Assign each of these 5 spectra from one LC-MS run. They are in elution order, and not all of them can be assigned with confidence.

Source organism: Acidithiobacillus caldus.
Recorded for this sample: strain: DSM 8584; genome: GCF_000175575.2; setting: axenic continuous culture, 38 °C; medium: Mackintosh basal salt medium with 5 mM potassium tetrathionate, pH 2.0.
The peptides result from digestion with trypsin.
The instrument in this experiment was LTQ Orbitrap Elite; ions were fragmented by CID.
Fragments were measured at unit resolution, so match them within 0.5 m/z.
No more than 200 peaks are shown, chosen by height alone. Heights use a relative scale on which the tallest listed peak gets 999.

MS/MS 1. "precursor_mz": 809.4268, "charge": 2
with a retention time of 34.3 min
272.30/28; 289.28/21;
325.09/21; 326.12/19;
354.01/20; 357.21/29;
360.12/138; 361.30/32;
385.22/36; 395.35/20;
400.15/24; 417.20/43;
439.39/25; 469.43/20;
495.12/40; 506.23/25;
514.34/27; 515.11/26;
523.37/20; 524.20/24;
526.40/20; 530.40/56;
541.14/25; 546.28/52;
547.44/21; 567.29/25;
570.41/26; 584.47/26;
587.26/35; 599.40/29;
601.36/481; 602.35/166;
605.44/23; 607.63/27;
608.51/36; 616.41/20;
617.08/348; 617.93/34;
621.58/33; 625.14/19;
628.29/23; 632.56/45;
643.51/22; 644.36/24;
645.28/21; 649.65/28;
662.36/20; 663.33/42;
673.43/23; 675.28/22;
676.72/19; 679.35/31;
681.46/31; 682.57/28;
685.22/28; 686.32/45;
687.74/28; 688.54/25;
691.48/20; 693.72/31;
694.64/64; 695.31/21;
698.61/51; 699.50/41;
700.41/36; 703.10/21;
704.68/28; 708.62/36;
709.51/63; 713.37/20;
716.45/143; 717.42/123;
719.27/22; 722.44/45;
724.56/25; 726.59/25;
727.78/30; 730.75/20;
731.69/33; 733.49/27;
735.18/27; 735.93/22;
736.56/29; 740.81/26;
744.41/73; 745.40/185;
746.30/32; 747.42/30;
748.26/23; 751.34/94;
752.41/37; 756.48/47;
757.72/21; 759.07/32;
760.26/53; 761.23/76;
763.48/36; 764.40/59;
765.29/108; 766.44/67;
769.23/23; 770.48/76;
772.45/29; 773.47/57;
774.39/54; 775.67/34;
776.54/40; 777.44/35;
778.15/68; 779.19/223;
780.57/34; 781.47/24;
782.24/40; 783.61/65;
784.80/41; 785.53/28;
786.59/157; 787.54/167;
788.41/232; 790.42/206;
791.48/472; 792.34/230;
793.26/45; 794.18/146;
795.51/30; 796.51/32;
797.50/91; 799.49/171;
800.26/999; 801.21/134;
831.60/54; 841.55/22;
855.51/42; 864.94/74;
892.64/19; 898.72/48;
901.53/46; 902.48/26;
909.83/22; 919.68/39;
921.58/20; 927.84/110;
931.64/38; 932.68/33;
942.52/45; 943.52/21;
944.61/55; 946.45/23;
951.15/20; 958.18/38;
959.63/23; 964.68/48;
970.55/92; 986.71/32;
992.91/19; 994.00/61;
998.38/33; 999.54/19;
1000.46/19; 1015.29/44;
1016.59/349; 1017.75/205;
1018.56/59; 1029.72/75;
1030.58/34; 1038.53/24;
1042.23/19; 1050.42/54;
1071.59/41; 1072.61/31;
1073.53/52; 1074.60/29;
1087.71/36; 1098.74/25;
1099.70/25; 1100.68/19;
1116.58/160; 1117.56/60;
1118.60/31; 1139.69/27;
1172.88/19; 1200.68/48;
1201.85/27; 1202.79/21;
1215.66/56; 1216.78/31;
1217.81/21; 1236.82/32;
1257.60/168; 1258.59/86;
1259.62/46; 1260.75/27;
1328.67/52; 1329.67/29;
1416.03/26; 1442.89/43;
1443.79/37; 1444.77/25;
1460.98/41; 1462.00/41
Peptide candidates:
- LAAEVSSSRDALQGGR at M+1	almost certain, 99%
Elemental formula: C65H113N23O25
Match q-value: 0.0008
Source protein: Chaperone SurA (surA, A0A1E7YMV1)
Order taken from the database: L1-E4, V5-S7, G14-R16
Ion assignments: y3 (289.28), b4 (385.22), y4 (417.20), y5 (530.40), y6 (601.36), y6 13C (602.35), y12^2 (617.08), y7 (716.45), b8 (745.40), b8 13C (746.30), precursor-H2O^2 (800.26), b9 (901.53), b9 13C (902.48), y9 (959.63), b10 (1016.59), b10 13C (1017.75), y11-NH3 (1116.58), y11-NH3 13C (1117.56), b12 (1200.68), b12 13C (1201.85), b13 (1328.67), b13 13C (1329.67)

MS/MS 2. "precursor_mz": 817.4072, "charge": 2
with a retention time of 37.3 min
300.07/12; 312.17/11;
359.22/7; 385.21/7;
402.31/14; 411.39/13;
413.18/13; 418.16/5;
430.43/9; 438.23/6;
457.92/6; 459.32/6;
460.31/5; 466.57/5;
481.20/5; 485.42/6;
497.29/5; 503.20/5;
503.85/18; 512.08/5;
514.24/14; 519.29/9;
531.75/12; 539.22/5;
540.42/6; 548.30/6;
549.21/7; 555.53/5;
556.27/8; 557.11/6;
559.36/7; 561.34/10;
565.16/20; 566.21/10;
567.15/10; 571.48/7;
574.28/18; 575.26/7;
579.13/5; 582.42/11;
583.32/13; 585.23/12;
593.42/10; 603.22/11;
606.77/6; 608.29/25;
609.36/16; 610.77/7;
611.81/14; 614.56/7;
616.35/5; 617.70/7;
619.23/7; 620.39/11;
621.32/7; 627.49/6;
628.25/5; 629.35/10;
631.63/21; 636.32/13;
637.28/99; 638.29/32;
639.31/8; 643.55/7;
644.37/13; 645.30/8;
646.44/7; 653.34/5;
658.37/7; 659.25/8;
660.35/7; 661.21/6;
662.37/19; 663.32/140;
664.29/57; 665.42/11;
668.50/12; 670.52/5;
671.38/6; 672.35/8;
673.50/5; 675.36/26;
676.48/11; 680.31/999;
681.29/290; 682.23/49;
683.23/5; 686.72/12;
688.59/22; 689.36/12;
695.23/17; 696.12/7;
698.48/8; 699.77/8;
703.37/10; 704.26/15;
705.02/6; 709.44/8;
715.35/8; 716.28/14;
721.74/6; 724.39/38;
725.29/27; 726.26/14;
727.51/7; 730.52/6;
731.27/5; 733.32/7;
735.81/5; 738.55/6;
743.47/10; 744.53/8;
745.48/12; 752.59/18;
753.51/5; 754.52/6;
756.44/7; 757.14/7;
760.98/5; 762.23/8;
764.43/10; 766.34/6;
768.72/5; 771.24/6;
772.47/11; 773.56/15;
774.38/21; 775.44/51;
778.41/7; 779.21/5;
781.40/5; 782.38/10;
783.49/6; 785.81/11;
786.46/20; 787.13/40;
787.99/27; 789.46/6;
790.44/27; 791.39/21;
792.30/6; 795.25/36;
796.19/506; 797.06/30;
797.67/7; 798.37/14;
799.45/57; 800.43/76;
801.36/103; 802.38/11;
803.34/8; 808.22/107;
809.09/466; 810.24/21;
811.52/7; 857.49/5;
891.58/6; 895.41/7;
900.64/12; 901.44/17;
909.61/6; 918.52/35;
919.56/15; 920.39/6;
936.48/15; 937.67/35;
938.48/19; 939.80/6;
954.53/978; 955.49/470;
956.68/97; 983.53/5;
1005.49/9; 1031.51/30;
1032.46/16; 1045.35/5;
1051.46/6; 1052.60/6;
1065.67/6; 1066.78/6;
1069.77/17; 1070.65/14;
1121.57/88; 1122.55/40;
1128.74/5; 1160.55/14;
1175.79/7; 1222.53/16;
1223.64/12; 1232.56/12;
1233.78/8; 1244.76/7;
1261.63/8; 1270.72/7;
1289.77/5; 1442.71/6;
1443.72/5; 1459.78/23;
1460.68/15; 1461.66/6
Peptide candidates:
- (carb)-TTRYDPGGNGINVAR	highly likely, 85%
Elemental formula: C67H108N24O24
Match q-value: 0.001
Order taken from the database: T1-Y4, P6-G7, G8-A14
Ion assignments: b4 (565.16), b4 13C (566.21), b5-NH3 (663.32), b5-NH3 13C (664.29), b5 (680.31), b5 13C (681.29), y8 (800.43), precursor-H2O^2 (808.22), y10 (954.53), y10 13C (955.49), b14 (1459.78), b14 13C (1460.68)

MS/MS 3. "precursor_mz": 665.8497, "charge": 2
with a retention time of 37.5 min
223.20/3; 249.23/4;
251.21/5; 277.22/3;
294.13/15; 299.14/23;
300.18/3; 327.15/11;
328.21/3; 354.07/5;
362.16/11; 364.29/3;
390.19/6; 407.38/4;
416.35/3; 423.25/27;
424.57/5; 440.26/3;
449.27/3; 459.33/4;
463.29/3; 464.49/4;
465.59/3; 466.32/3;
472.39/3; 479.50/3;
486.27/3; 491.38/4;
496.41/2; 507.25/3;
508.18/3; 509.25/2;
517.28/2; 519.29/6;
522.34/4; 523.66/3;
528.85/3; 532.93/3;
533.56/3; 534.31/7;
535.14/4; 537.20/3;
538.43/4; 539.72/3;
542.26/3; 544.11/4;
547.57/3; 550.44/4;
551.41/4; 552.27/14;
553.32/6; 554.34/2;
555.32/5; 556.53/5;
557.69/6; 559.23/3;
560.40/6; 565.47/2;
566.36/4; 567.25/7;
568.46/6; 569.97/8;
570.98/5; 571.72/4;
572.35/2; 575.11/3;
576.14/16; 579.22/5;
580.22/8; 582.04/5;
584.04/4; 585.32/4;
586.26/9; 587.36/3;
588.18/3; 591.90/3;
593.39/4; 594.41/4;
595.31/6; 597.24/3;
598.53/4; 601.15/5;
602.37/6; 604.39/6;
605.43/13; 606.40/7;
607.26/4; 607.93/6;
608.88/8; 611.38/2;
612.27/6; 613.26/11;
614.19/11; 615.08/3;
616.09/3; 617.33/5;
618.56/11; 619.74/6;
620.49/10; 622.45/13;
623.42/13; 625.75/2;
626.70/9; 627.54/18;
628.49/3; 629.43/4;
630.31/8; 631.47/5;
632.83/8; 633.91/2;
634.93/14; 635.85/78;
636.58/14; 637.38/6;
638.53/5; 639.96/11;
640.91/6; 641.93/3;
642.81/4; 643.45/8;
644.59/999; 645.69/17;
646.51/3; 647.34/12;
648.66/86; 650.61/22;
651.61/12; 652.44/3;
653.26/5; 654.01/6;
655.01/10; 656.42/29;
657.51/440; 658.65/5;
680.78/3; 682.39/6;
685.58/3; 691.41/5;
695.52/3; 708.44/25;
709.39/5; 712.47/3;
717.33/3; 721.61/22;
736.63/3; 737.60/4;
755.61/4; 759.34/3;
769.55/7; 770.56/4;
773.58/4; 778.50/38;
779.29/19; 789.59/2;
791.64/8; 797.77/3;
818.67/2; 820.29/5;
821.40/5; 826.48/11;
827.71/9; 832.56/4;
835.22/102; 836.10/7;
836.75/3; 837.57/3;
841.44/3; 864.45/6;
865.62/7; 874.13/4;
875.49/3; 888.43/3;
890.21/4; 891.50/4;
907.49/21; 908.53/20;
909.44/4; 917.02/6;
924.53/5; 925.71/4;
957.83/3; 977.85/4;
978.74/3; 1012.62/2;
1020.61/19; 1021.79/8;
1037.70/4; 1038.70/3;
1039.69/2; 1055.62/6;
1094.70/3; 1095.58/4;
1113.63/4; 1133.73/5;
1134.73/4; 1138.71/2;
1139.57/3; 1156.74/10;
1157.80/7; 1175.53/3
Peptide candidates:
- (carb)-HIISEREFTR	more likely than not, 70%
Ion assignments: y3 (423.25), y5 (708.44), y5 13C (709.39), y7-NH3 (907.49)

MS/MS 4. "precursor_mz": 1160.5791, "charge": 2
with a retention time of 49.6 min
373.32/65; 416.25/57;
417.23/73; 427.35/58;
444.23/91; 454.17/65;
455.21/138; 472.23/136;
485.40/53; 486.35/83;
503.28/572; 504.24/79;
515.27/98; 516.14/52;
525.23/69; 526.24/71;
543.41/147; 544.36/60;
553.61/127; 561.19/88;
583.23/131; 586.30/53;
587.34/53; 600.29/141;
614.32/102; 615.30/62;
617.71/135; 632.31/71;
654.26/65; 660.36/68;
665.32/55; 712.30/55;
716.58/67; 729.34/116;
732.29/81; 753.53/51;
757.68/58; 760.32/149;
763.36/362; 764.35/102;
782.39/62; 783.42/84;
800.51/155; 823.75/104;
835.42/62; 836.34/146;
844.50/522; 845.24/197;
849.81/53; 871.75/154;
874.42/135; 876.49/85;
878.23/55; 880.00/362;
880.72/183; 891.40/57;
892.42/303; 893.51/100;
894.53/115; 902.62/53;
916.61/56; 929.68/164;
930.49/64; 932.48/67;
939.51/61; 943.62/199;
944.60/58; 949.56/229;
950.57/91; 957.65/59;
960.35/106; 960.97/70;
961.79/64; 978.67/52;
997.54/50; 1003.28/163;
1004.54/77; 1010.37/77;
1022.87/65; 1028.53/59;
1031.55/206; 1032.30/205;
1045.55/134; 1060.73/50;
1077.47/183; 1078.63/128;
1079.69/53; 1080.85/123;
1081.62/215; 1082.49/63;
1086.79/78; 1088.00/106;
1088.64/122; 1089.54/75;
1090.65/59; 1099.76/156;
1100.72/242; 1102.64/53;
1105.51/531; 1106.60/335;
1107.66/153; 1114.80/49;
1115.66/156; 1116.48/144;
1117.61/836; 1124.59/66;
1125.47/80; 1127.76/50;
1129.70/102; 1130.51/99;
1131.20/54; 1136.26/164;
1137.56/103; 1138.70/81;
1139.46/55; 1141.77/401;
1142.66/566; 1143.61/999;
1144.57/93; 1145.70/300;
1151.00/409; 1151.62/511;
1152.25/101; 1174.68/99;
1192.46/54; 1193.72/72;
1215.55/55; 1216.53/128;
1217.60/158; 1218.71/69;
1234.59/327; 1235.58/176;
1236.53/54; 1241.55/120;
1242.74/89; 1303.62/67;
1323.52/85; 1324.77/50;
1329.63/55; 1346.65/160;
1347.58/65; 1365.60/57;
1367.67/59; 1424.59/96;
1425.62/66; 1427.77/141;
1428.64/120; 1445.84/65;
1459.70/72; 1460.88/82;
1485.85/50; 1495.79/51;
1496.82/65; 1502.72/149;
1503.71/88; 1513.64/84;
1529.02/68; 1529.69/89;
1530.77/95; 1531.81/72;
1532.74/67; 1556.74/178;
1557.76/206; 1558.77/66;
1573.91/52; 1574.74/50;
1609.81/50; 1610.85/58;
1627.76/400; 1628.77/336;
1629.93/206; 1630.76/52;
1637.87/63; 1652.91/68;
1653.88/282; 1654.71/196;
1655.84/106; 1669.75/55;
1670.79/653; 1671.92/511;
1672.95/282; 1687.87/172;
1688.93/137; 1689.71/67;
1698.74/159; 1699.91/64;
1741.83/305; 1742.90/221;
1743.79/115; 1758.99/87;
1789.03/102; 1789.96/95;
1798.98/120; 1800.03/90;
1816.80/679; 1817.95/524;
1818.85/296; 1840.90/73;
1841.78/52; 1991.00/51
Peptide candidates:
- ASVGFVAPAGVEEGREMESIQR at M+1	almost certain, 99%
Elemental formula: C98H159N29O34S
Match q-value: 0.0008
Source protein: ATP-dependent Clp protease ATP-binding subunit ClpA (BAE27_07550, A0A1E7YXN9)
Order taken from the database: S2-F5, A7-P8, G10-E12, G14-R15, M17-E18, I20-R22
Ion assignments: y3 (416.25), b5-H2O (444.23), y4 (503.28), y4 13C (504.24), b6 (561.19), b7-H2O or y5-H2O (614.32), b8 (729.34), y13^2 (760.32), y6 (763.36), y6 13C (764.35), b9-H2O (782.39), b9 (800.51), y15^2 or b17^2 (844.50), y7-H2O (874.42), y16^2 (880.00), y7 (892.42), y7 13C (893.51), y17^2 (929.68), y19^2 or y8-NH3 (1031.55), y9 (1105.51), y9 13C (1106.60), y21^2 (1124.59), precursor-H2O^2 (1151.00), y10-H2O (1216.53), y10 (1234.59), y10 13C (1235.58), b15 (1427.77), b15 13C (1428.64), y13-NH3 (1502.72), y13-NH3 13C (1503.71), b16 (1556.74), b16 13C (1557.76), b17-NH3 or y15-NH3 (1670.79), y15 or b17 (1687.87), y16-NH3 (1741.83), y16-NH3 13C (1742.90), b18 (1816.80), b18 13C (1817.95), y17-NH3 (1840.90), y17-NH3 13C (1841.78)

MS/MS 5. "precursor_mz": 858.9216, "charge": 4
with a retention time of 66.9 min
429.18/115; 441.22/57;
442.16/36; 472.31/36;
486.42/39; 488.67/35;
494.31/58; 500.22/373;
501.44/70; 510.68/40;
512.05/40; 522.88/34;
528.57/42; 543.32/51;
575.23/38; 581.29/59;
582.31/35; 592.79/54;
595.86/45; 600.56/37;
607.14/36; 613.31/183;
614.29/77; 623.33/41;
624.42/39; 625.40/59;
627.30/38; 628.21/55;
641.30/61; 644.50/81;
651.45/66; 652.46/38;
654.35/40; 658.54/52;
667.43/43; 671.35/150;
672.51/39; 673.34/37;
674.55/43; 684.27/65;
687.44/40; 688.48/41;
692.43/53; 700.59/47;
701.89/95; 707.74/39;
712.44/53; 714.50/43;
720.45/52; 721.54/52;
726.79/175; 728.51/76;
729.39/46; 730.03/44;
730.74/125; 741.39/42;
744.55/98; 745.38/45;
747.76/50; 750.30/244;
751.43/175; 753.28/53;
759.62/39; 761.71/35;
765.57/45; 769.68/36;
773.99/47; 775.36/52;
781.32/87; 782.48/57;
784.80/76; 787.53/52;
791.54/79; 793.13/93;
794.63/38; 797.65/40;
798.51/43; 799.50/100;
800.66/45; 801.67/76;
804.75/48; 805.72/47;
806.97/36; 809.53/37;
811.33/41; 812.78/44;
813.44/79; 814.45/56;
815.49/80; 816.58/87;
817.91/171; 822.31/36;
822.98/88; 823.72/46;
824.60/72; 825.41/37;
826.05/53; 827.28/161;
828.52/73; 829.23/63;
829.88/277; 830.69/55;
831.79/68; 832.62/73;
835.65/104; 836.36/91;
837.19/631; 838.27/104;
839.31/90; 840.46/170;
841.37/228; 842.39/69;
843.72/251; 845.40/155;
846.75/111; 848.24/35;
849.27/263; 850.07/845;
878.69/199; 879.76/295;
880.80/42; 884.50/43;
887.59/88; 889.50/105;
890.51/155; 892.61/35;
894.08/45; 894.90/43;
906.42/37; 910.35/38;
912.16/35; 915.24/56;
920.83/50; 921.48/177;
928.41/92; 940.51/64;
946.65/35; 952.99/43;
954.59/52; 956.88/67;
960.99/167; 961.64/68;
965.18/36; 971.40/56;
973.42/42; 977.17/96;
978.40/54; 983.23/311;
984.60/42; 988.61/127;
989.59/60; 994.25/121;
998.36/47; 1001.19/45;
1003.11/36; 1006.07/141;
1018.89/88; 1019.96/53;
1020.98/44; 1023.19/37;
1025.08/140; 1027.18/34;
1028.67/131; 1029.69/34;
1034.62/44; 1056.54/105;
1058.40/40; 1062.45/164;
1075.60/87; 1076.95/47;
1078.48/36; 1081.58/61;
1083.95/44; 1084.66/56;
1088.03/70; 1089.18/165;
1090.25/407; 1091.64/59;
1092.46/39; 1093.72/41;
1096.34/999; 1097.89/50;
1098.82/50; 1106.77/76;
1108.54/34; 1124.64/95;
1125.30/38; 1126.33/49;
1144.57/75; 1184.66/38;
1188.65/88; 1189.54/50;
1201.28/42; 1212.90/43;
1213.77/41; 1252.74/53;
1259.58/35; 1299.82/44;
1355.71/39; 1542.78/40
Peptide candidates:
- GGFQPLHLHPVNFEALYQQAQQEQGQHTTQ at M+1	highly likely, 90%
Elemental formula: C152H223N45O47
Source protein: Protein-export chaperone SecB (BAE27_08420, A0A1E7YT00)
Order taken from the database: G1-P10, V11-A15, G25-Q26
Ion assignments: y6 (671.35), y6 13C (672.51), b20^3 (750.30), y7-H2O (781.32), y7-H2O 13C (782.48), y7 (799.50), y7 13C (800.66), b15^2 (822.98), b22^3 (835.65), b16^2 (879.76), y8 (928.41), b17^2 (960.99), b26^3 (983.23), b18^2 (1025.08), b27^3 (1028.67), y9 (1056.54), b28^3 (1062.45), b10 (1084.66), b19^2 (1089.18), b29^3 (1096.34), b20^2 (1124.64), b21^2 (1188.65)